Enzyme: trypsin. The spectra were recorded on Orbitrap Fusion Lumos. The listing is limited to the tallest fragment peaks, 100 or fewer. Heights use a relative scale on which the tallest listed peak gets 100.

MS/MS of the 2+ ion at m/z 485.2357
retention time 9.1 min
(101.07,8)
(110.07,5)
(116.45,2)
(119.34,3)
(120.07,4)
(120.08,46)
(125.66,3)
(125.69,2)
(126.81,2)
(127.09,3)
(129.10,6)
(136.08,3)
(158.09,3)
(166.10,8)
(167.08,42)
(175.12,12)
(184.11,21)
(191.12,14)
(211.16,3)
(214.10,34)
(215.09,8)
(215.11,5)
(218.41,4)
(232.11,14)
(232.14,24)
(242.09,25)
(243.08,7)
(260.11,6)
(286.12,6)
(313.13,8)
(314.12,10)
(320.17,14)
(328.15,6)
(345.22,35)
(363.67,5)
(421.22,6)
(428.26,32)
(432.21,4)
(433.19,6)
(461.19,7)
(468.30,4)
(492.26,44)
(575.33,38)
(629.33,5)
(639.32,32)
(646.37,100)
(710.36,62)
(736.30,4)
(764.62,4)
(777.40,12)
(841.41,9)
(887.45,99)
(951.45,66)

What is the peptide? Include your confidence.
1. QMAFM[Oxidation]LGR, probability 99%

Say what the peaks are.
y6-CH4SO = 646.37 | y6 = 710.36 | immonium F = 120.08 | y4 = 492.26 | y5-CH4SO = 575.33 | y3 = 345.22 | y5 = 639.32 | y4-CH4SO = 428.26 | b2-H2O = 242.09 | y2 = 232.14 | a2 = 232.11 | y5^2 = 320.17 | y7-CH4SO = 777.40 | y1 = 175.12 | b3-NH3 = 314.12 | y7 = 841.41 | b3-H2O = 313.13 | a1 = 101.07 | b2-NH3 = 243.08 | b4-NH3 = 461.19 | b2 = 260.11 | y2-NH3 = 215.11 | y1-NH3 = 158.09